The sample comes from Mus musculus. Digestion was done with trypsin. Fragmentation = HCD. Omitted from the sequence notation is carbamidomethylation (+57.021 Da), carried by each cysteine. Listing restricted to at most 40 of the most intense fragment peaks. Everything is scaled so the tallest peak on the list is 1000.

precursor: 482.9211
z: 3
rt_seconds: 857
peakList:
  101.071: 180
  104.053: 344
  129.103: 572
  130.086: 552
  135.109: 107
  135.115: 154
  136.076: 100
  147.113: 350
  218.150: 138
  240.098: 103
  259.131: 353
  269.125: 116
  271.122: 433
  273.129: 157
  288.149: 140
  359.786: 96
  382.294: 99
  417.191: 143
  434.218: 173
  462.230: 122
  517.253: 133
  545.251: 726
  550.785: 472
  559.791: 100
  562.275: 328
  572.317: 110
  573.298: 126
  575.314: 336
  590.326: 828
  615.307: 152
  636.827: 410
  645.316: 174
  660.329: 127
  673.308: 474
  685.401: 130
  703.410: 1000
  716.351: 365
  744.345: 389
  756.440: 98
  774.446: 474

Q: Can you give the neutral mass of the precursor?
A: The m/z less the proton mass (1.00728), all multiplied by 3, is 1445.741 Da.

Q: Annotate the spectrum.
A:
147.11 y1 +K
218.15 y2 +A
590.33 y5 +SRE
703.41 y6 +L
774.45 y7 +A
288.15 b2 +MR
417.19 b3 +E
545.25 b4 +Q
273.13 b4(2+)
673.31 b5 +Q
744.35 b6 +A
550.79 b9(2+) +LSR
615.31 b10(2+) +E
129.10 y1-H2O
130.09 y1-NH3
572.32 y5-H2O
573.30 y5-NH3
685.40 y6-H2O
756.44 y7-H2O
271.12 b2-NH3
517.25 a4
645.32 a5
716.35 a6
101.07 immonium Q
104.05 immonium M

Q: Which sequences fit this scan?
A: MREQQALSREAK, probability 99%

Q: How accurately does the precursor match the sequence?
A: Taking 482.9209 as the calculated m/z, the error equals +0.4 ppm.